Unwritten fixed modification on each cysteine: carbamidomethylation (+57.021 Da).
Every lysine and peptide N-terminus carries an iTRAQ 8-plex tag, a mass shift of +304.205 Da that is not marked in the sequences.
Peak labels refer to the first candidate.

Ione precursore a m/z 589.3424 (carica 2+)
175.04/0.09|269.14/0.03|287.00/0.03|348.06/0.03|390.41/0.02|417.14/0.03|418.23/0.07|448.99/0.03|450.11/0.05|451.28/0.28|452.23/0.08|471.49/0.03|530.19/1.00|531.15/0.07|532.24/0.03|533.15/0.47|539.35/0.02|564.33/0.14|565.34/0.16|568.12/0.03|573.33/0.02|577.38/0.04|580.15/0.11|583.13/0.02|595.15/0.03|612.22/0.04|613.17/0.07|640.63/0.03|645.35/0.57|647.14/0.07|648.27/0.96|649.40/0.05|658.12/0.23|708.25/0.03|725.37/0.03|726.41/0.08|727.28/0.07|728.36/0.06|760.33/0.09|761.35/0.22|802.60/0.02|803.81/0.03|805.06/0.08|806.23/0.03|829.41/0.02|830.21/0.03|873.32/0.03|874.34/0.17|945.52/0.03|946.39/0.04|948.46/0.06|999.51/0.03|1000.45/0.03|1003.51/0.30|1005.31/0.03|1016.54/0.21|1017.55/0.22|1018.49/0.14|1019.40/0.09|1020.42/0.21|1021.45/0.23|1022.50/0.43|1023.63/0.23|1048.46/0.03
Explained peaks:
| m/z | ion |
|---|---|
| 175.04 | y1 |
| 417.14 | y3 |
| 530.19 | y4 |
| 645.35 | y5 |
| 760.33 | y6 |
| 418.23 | b1 |
| 533.15 | b2 |
| 648.27 | b3 |
| 761.35 | b4 |
| 874.34 | b5 |
| 1003.51 | b6 |
| 287.00 | y2-NH3 |
| 580.15 | precursor-H2O^2 |
| 531.15 | y4 M+1 |
| 649.40 | b3 M+1 |
Putative peptide: LDDLLER, very high
Modifications: only the fixed ones; Monoisotopic mass: 1176.6657 Da; Bond coverage: 6 of 6; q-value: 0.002; From protein: Kelch repeat-containing protein 1 (KEL1, P38853); Taxon: Saccharomyces cerevisiae; Measured neutral mass: 1176.670 Da; Order not shown by the fragments: none

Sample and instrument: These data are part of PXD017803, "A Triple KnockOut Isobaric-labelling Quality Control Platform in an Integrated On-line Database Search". Sampled organism(s): Saccharomyces cerevisiae. Proteolysis was carried out with trypsin. Fragmentation used: CID. The fragment scans are low resolution (about ±0.5 m/z).